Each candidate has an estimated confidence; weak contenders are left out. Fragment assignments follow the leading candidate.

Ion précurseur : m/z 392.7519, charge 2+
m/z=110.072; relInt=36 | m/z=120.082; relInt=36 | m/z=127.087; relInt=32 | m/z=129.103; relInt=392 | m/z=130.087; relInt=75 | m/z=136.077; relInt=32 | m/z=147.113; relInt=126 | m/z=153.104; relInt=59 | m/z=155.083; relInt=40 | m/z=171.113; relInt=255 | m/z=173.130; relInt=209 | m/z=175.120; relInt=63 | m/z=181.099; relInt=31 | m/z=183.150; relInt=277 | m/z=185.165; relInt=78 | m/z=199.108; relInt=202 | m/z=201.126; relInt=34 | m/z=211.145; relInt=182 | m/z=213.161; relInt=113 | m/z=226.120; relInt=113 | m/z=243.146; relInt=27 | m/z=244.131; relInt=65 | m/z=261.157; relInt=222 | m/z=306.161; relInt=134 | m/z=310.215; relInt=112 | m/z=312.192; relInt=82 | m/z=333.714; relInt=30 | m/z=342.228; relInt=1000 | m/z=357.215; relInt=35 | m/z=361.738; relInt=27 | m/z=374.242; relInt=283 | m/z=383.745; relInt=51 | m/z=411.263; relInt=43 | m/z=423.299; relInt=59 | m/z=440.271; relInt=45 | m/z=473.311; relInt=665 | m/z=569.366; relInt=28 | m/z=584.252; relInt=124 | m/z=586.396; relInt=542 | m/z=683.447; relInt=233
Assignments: y6^2 342.228 | y4 473.311 | y5 586.396 | y1-H2O 129.103 | y3 374.242 | internal-PI-CO 183.150 | a2 171.113 | y6 683.447 | y2 261.157 | b2 199.108 | internal-PI 211.145 | y1 147.113 | internal-IV 213.161 | internal-PIV 310.215 | b3 312.192 | internal-IV-CO 185.165 | y1-NH3 130.087 | y2-NH3 244.131 | internal-PIVL 423.299 | parent-H2O^2 383.745 | b4 411.263 | y3-NH3 357.215 | b2-H2O 181.099 | y6-NH3^2 333.714 | y5-NH3 569.366 | y2-H2O 243.146
Peptide call: TPIVLNK, probability 0.99
Elemental formula: C36H65N9O10 | Calculated monoisotopic mass: 783.4854 Da | Mass error: +4.8 ppm | Share of listed intensity explained: 84% | Residues whose order the peaks leave open: none

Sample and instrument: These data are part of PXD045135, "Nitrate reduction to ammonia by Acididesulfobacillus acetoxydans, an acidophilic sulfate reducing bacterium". Organism: Acididesulfobacillus acetoxydans. The sample: strain: DSM 29876; material: cells; medium: anoxic basal medium with glycerol and yeast extract; time: mid-exponential phase; treatment: sulfate as electron acceptor (20 mM sulfate). Digestion protease: trypsin. Fragmentation: HCD; instrument: Orbitrap Exploris 480.